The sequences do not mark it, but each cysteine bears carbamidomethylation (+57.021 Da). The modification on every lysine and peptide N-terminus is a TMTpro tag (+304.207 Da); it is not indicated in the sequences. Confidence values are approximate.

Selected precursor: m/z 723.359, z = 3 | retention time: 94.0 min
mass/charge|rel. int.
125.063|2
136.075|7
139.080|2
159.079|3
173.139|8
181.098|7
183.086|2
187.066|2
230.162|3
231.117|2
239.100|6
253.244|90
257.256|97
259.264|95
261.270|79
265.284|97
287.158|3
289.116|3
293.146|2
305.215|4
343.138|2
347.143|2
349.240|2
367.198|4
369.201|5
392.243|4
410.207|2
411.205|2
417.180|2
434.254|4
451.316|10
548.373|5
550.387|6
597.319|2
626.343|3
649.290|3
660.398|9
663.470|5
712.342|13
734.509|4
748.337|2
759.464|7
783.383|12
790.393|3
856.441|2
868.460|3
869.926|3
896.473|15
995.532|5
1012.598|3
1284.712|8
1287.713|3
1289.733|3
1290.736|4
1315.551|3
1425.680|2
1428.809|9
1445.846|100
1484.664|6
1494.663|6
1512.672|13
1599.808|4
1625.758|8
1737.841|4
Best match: SPPEEPPDFCCPK
Certainty: 0.90
Other contenders: none
Modifications: only the fixed ones
Theoretical neutral mass: 2167.0575 Da
Intensity explained: 3%
Backbone bonds with an ion: 3 of 12
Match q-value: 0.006
Residues the ladder does not order: P2-C11
Labelled peaks: whole tag 305.215, b1 392.243, y1 451.316, y2 548.373
Likely co-fragmented peptide: EYDALVK (2+), giving y2 550.387, b2 597.319, y3 663.470, y4 734.509, b4 783.383, b5 896.473, b6 995.532, y6 1012.598

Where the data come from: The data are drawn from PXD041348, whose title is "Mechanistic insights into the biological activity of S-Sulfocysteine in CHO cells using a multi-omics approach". The biological source of the sample is Cricetulus griseus. Sample conditions: run type: fraction series; strain: CHO-K1 GS; material: cells; extract: tryptic peptides, high pH reversed-phase fraction; fraction: fraction 2. Protein cleavage by trypsin. The data come from timsTOF Pro.